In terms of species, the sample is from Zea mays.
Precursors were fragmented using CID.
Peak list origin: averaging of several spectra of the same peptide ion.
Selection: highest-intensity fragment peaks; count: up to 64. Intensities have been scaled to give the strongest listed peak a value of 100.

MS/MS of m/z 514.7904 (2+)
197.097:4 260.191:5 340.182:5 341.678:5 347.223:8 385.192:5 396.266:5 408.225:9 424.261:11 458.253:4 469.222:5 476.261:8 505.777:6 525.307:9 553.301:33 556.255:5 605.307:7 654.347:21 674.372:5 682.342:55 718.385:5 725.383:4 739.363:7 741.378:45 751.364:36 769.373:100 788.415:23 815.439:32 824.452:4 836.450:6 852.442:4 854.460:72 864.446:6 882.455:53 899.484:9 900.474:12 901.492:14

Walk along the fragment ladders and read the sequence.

Taking the precursor at m/z 514.7904 with its charge of 2+, we get a neutral mass of 1027.566 Da.

y ions, from the C-terminus, starting at water plus a proton (19.018):
y2 260.191: +241.173 = maybe K + L/I; order not shown
y3 347.223: +87.032 = S
y4 476.261: +129.038 = E
y5 605.307: +129.046 = E
y6 718.385: +113.078 = L/I
y7 815.439: +97.054 = P
Step from the last y ion to MH+: 213.13 = maybe G + R; order not shown

b ladder, read from the N-terminal end, beginning with a proton (1.007):
b? 424.261: +423.254 = an unresolved gap
b? 553.301: +129.040 = E
b? 682.342: +129.041 = E
b? 769.373: +87.031 = S
b? 882.455: +113.082 = L/I
Spacing between the final b ion and MH+ minus water: 128.11 = K

Together the steps give <213.13>PLEESLK, with each open stretch written as its mass. L is written for L/I.

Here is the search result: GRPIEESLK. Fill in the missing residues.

- GR: calculated 213.123, observed 213.13
Peptide mass: 1027.566 Da (calculated).

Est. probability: 99%
Annotation:
b(2)-NH3+ 197.097
y(2)+ 260.191
PIE internal 340.182
b(6)++ 341.678
y(3)+ 347.223
b(7)++ 385.192
a(4)+ 396.266
y(7)++ 408.225
b(4)+ 424.261
y(4)-H2O+ 458.253
PIEE internal 469.222
y(4)+ 476.261
precursor-H2O++ 505.777
a(5)+ 525.307
b(5)+ 553.301
PIEES internal 556.255
y(5)+ 605.307
a(6)+ 654.347
b(6)+ 682.342
y(6)+ 718.385
a(7)+ 741.378
b(7)-H2O+ 751.364
b(7)+ 769.373
y(7)+ 815.439
a(8)+ 854.460
b(8)-H2O+ 864.446
b(8)+ 882.455